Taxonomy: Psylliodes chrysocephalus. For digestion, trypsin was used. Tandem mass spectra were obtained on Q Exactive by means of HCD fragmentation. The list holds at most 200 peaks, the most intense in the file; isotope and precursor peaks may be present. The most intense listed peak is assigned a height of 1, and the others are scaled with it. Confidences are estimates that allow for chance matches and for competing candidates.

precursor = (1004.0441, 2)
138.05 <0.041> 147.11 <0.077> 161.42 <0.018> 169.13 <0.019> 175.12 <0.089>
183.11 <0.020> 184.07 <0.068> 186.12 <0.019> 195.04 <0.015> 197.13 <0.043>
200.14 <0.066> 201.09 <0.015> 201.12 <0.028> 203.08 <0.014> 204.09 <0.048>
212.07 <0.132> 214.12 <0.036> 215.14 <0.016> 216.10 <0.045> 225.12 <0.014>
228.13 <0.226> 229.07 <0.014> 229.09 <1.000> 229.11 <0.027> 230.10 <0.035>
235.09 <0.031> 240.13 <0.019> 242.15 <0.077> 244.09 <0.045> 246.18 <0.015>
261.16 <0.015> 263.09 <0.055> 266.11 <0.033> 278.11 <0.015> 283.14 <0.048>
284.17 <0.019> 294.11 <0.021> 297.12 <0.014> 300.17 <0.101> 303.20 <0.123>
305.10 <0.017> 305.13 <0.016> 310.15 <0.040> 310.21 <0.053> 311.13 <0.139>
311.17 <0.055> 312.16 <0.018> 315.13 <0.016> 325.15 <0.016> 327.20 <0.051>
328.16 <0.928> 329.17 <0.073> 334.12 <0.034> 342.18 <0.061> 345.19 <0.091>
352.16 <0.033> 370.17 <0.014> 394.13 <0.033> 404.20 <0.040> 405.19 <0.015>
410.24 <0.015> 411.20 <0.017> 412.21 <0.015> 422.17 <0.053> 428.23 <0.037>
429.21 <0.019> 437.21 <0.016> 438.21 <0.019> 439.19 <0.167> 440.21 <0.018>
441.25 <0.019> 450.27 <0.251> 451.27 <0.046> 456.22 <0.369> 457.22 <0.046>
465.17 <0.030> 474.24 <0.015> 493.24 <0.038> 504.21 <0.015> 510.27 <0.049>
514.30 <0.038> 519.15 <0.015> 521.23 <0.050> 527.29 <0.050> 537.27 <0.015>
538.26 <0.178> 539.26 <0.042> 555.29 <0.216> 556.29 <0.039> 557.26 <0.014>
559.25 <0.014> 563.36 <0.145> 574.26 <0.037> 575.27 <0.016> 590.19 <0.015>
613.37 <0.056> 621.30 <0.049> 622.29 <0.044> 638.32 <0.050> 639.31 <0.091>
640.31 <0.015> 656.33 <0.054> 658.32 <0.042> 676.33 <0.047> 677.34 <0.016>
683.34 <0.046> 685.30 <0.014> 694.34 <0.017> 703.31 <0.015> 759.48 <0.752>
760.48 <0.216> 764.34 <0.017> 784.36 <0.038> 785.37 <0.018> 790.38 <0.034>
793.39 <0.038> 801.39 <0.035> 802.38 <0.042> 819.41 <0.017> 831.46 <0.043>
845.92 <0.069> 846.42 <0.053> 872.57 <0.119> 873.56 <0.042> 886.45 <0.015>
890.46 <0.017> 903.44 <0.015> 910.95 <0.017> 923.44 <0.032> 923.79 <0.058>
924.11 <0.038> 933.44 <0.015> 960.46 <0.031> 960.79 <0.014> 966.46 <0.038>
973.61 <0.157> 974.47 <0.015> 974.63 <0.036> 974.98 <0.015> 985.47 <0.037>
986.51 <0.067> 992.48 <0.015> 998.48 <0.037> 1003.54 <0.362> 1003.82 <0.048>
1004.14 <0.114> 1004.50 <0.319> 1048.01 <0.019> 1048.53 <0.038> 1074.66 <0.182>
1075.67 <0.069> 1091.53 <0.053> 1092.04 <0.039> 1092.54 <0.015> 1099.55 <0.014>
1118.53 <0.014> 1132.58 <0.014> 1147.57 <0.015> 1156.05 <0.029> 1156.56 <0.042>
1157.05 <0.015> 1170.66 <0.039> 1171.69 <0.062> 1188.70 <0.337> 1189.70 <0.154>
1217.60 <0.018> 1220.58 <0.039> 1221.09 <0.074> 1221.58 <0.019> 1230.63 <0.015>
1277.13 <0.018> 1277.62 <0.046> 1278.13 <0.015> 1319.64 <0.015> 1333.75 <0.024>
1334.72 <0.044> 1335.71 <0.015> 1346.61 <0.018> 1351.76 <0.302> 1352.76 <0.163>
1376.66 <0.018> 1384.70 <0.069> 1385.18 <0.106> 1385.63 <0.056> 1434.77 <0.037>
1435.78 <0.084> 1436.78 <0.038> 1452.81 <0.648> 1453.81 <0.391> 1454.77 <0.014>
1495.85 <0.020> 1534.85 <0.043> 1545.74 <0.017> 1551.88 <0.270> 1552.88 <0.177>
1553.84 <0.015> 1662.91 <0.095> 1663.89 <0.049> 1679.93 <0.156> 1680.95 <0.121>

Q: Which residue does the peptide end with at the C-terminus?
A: Lysine [K].

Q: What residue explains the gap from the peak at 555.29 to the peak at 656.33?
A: Here the gap is 101.04, a match for threonine (T) with its residue mass of 101.05.

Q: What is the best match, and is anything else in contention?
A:
1. NNVQVTYNTTLPVIFGVK, probability 90%

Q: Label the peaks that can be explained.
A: 147.11 -> y1, 169.13 -> int(PV-CO), 183.11 -> int(VT-H2O), 186.12 -> int(NV-CO), 197.13 -> int(PV), 200.14 -> int(VQ-CO), 201.12 -> int(VT), 212.07 -> b2-NH3, 214.12 -> int(NV), 215.14 -> int(TL), 216.10 -> int(NT), 228.13 -> int(VQ), 229.09 -> b2, 230.10 -> b2 isotope, 246.18 -> y2, 261.16 -> int(IF), 278.11 -> int(YN), 300.17 -> a3, 303.20 -> y3, 310.15 -> b3-H2O, 310.21 -> int(LPV), 311.13 -> b3-NH3, 327.20 -> int(VQV), 328.16 -> b3, 342.18 -> int(NVQ), 428.23 -> a4, 438.21 -> b4-H2O, 439.19 -> b4-NH3, 441.25 -> int(NVQV), 450.27 -> y4, 451.27 -> y4 isotope, 456.22 -> b4, 457.22 -> b4 isotope, 514.30 -> int(PVIFG), 527.29 -> a5, 537.27 -> b5-H2O, 538.26 -> b5-NH3, 539.26 -> b5-NH3 isotope, 555.29 -> b5, 556.29 -> b5 isotope, 563.36 -> y5, 613.37 -> int(PVIFGV), 638.32 -> b6-H2O, 639.31 -> b6-NH3, 640.31 -> b6-NH3 isotope, 656.33 -> b6, 759.48 -> y7, 760.48 -> y7 isotope, 801.39 -> b7-H2O, 802.38 -> b7-NH3, 819.41 -> b7, 831.46 -> y15-H2O++, 933.44 -> b8, 973.61 -> y9, 1074.66 -> y10, 1075.67 -> y10 isotope, 1188.70 -> y11, 1189.70 -> y11 isotope, 1333.75 -> y12-H2O, 1351.76 -> y12, 1352.76 -> y12 isotope, 1435.78 -> y13-NH3, 1436.78 -> y13-NH3 isotope, 1452.81 -> y13, 1453.81 -> y13 isotope, 1534.85 -> y14-NH3, 1551.88 -> y14, 1552.88 -> y14 isotope, 1662.91 -> y15-NH3, 1679.93 -> y15

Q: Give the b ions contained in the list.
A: b2, b3, b4, b5, b6, b7 and b8.